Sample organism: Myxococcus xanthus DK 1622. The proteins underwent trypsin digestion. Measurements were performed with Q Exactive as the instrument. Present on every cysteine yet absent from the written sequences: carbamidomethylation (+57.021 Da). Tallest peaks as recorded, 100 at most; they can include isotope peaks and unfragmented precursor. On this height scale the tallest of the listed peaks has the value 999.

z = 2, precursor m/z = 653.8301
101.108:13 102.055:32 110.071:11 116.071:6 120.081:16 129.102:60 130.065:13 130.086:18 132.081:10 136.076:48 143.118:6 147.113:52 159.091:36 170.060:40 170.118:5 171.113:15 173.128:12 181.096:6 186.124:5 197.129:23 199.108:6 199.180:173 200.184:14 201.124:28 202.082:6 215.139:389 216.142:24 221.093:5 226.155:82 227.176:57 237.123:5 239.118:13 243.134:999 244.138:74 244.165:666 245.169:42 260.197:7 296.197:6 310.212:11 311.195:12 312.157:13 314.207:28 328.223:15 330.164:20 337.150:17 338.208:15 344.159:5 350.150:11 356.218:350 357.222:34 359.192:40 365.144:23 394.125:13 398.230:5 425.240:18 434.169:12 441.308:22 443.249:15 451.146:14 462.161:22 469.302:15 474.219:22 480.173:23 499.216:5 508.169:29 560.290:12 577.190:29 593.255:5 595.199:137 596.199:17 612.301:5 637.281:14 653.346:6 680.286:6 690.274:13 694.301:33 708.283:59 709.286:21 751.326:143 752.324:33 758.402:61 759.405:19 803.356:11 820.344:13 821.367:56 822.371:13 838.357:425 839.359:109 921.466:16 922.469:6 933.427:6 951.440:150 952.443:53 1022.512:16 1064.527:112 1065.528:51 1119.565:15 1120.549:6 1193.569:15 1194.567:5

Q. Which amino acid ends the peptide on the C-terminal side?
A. Lysine (K)

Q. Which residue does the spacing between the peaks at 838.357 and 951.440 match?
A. Observed difference: 113.083. Matching residue: leucine or isoleucine (L/I). Residue mass: 113.084.

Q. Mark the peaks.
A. 101.108 = imm K; 102.055 = imm E; 129.102 = y1-H2O; 130.086 = y1-NH3; 136.076 = imm Y; 147.113 = y1; 173.128 = int IS-CO; 199.180 = int LI-CO; 200.184 = int LI-CO+i; 201.124 = int IS; 202.082 = int SGG; 215.139 = a2; 216.142 = a2+i; 221.093 = int GY; 226.155 = y2-H2O; 227.176 = int LI; 243.134 = b2; 244.138 = b2+i; 244.165 = y2; 245.169 = y2+i; 296.197 = int LIS-H2O; 314.207 = int LIS; 328.223 = a3; 338.208 = b3-H2O; 356.218 = b3; 357.222 = b3+i; 359.192 = y3; 365.144 = int SGGY; 394.125 = int YDD; 441.308 = a4; 443.249 = int ELIS; 451.146 = int GYDD; 469.302 = b4; 474.219 = y4; 637.281 = y5; 694.301 = y6; 751.326 = y7; 752.324 = y7+i; 820.344 = y8-H2O; 838.357 = y8; 839.359 = y8+i; 933.427 = y9-H2O; 951.440 = y9; 952.443 = y9+i; 1064.527 = y10; 1065.528 = y10+i; 1193.569 = y11; 1194.567 = y11+i

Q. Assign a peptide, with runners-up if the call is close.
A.
#1 LELISGGYDDPK (prob. 0.99)

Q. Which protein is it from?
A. Glucose-6-phosphate 1-dehydrogenase (zwf, Q1DDQ9), residues 105 to 116.

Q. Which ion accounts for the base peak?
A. m/z: 243.134 | Ion: b2 | Description: the first 2 residues (LE), charge 1+

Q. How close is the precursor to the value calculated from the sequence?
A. Theoretical m/z = 653.8299, thus error = +0.3 ppm.

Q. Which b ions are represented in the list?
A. b2, b3 and b4.